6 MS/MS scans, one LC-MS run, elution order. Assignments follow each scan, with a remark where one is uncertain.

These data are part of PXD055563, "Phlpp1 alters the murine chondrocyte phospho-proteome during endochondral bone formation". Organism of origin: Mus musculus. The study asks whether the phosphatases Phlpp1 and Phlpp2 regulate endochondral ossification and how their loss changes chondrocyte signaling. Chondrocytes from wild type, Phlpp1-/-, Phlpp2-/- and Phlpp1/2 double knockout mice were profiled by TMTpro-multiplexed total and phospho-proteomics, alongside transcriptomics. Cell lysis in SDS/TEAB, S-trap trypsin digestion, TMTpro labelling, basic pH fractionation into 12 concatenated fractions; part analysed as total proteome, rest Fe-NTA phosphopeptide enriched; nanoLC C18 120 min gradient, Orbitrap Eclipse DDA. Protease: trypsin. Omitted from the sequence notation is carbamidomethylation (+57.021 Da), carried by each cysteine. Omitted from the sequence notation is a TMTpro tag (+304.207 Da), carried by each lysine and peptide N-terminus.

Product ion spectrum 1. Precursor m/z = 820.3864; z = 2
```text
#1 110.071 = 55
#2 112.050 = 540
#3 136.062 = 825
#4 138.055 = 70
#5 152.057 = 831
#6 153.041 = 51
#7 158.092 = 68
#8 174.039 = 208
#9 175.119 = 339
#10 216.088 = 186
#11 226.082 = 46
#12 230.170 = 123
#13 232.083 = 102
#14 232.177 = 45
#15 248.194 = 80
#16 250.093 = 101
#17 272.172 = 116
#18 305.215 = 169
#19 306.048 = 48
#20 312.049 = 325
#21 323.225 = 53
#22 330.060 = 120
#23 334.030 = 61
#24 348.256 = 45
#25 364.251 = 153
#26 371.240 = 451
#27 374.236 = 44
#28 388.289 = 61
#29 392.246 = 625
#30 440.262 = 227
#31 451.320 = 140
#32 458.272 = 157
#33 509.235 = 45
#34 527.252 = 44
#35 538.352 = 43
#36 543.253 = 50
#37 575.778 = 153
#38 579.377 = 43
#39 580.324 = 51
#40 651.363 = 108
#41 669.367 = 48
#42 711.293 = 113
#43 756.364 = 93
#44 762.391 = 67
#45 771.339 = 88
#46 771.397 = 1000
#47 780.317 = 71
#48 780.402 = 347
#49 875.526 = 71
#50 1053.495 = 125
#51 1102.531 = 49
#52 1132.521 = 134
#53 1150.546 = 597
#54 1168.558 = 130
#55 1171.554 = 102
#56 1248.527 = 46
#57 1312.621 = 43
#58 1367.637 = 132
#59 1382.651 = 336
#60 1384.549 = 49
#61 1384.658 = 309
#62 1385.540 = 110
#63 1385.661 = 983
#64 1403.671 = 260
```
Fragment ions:
ion	m/z
y1	175.119
y3	371.240
y11	1248.527
b1	392.246
b8	1102.531
y1-17	158.092
y4-98	440.262
y7-98	756.364
y10-98	1053.495
y10-98^2	527.252
y11-98	1150.546
y11-98^2	575.778
b9-98	1171.554
a1	364.251
precursor-98^2	771.397
internal PPAEN	509.235
intact tag	305.215
Hits:
#1 SPPAENSDS[+79.9663]PVR, probability 95%
#2 SPPAENS[+79.9663]DSPVR, probability 5%
Localization is not certain.

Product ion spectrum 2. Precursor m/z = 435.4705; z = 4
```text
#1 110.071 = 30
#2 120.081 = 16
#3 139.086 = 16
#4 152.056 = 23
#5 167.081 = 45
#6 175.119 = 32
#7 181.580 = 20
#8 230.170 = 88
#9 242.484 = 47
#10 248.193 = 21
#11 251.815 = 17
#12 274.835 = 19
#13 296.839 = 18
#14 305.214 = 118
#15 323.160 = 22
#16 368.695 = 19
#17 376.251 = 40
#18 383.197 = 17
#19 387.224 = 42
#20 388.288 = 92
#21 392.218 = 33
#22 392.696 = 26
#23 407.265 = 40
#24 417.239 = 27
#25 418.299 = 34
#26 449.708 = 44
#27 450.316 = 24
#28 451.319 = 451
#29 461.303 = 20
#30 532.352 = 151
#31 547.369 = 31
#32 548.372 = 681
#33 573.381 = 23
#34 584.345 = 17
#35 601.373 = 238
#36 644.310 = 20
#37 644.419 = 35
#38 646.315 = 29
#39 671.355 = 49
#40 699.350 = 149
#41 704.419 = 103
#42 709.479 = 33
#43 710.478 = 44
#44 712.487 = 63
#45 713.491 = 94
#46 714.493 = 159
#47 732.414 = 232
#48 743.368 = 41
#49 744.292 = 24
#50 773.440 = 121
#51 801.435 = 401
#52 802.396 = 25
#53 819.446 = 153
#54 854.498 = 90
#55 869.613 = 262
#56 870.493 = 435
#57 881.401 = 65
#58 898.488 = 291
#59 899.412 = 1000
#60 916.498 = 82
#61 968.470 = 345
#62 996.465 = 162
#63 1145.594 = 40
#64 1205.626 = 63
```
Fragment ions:
ion	m/z
y1	451.319
y2	548.372
b1	376.251
b2	532.352
b3	699.350
b3-98	601.373
b4-98	732.414
b5-98	899.412
b6-98	996.465
a3	671.355
intact tag	305.214
Hits:
#1 ARS[+79.9663]MS[+79.9663]PPPK, probability 99%

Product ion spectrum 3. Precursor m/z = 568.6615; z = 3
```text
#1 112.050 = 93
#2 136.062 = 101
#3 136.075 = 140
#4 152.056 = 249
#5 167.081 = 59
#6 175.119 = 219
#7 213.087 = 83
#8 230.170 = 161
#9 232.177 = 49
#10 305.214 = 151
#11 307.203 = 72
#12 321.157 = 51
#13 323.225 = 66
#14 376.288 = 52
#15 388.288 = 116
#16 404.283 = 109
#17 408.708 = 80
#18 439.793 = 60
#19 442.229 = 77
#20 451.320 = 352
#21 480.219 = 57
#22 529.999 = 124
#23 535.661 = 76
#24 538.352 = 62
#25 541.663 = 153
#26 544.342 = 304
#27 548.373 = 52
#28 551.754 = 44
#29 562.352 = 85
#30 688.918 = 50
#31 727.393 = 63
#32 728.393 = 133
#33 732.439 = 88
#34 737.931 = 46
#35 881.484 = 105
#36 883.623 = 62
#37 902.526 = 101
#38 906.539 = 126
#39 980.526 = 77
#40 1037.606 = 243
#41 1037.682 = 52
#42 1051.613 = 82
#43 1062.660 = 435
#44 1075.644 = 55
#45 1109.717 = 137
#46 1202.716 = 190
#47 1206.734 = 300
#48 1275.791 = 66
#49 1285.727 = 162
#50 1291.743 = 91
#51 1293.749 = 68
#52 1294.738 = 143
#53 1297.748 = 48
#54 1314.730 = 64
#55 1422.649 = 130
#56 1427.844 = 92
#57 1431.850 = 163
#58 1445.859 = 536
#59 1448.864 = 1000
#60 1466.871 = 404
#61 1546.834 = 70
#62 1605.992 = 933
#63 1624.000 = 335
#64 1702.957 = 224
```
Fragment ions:
ion	m/z
y1	175.119
y7	1062.660
b1	404.283
y9-98	1202.716
b3-98	544.342
a1	376.288
intact tag	305.214
Hits:
#1 VAS[+79.9663]PTSGLKR, probability 85%

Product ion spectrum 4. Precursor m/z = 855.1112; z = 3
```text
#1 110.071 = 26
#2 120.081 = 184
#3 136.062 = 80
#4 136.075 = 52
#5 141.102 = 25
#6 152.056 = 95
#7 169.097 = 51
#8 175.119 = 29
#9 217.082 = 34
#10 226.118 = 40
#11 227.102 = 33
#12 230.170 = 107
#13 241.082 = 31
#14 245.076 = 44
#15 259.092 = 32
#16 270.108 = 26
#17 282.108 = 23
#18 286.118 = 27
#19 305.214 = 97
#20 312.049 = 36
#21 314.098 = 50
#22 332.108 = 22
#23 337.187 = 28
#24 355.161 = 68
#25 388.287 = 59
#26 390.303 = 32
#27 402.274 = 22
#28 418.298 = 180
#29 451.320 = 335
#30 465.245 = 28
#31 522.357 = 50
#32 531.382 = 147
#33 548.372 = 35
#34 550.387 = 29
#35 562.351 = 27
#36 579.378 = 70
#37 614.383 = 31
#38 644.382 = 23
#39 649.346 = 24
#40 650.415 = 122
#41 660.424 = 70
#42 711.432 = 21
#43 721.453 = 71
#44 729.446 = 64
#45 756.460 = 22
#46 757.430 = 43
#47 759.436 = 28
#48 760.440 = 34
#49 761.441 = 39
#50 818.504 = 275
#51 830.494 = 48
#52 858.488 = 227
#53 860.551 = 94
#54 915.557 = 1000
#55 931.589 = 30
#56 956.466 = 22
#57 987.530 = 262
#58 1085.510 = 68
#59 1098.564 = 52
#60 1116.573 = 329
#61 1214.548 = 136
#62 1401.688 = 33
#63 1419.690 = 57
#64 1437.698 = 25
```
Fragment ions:
ion	m/z
y1	451.320
y2	579.378
y3	650.415
y4	721.453
y5	818.504
y6	915.557
b1	418.298
b2	531.382
b3	660.424
b5	956.466
b6	1085.510
b7	1214.548
y2-17	562.351
b4-98	729.446
b5-98	858.488
b6-98	987.530
b7-98	1116.573
b10-98	1437.698
a1	390.303
internal PA-28	141.102
internal PA	169.097
internal EE-18	241.082
internal EE	259.092
internal PPAA	337.187
internal PPAAQ	465.245
imm. F	120.081
intact tag	305.214
Hits:
#1 IIES[+79.9663]EEEFSSLPPAAQK, probability 99%

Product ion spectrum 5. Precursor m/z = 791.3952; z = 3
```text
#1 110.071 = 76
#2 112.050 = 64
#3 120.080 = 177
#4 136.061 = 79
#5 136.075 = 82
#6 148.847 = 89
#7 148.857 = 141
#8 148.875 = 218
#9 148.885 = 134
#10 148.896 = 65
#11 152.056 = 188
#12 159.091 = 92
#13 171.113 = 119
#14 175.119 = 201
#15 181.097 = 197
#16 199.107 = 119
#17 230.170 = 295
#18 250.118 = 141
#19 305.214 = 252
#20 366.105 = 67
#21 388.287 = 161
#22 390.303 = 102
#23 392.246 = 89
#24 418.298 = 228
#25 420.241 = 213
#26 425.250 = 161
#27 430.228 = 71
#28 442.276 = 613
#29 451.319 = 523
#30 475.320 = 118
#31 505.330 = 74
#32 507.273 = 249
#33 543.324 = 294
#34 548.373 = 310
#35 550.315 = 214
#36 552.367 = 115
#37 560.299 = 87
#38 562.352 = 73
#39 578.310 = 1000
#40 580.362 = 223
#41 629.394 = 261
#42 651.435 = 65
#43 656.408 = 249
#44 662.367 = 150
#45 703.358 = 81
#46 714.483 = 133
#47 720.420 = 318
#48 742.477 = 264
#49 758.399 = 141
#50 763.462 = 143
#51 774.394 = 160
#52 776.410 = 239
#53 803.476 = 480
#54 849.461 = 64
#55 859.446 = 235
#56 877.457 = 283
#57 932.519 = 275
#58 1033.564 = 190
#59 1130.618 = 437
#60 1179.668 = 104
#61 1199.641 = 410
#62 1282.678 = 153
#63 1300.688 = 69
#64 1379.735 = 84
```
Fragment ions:
ion	m/z
y1	175.119
y4	442.276
y5	543.324
y6	656.408
y7	803.476
y8	932.519
y9	1033.564
y10	1130.618
b1	420.241
b2	507.273
b3	578.310
b5	776.410
b6	877.457
y4-17	425.250
y11-98	1199.641
y12-98	1300.688
b3-18	560.299
b5-18	758.399
b6-18	859.446
a1	392.246
a3	550.315
a6	849.461
internal GL	171.113
internal PT-18	181.097
internal PT	199.107
internal PTS[+79.9663]	366.105
imm. F	120.080
intact tag	305.214
Hits:
#1 DSAPTTPTS[+79.9663]PTEFLTPGLR, probability 90%
#2 DSAPTTPT[+79.9663]SPTEFLTPGLR, probability 5%
Localization is not certain.

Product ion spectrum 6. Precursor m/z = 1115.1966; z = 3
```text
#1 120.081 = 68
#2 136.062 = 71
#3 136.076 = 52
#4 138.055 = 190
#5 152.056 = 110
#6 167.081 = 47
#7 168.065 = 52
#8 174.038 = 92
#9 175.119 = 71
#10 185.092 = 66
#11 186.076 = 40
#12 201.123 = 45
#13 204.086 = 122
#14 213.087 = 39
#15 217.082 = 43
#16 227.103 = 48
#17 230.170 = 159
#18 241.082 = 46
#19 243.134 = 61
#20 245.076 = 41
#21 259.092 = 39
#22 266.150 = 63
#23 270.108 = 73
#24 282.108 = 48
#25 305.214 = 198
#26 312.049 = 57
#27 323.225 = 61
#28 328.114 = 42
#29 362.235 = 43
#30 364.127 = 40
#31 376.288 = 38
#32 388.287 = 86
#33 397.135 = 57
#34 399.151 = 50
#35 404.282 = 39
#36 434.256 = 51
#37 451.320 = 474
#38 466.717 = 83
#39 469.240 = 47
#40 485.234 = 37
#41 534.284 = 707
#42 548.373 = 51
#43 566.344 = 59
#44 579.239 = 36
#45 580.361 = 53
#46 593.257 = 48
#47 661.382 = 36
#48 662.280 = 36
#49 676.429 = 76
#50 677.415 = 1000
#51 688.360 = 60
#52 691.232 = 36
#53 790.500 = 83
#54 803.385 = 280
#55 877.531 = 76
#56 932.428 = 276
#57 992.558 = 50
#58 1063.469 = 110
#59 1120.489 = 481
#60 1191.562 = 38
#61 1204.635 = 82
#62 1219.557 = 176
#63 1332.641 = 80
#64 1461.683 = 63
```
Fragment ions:
ion	m/z
y1	451.320
y2	580.361
y3	677.415
y4	790.500
y5	877.531
y6	992.558
y8	1204.635
b1	362.235
b3	534.284
b5	688.360
b6	803.385
b7	932.428
b8	1063.469
b9	1120.489
b10	1219.557
b11	1332.641
b12	1461.683
a10	1191.562
internal SP-18	167.081
internal SP	185.092
internal SL	201.123
internal DP	213.087
internal ES	217.082
internal PE	227.103
internal LE	243.134
internal DE	245.076
internal GDP	270.108
internal PDD	328.114
internal PVS[+79.9663]	364.127
internal PGDE	399.151
internal PVS[+79.9663]PDD	691.232
intact tag	305.214
Hits:
#1 GGDPGDEMGVLEVESPVS[+79.9663]PDDSLPEK, probability 55%
#2 GGDPGDEMGVLEVES[+79.9663]PVSPDDSLPEK, probability 45%
Localization is not certain.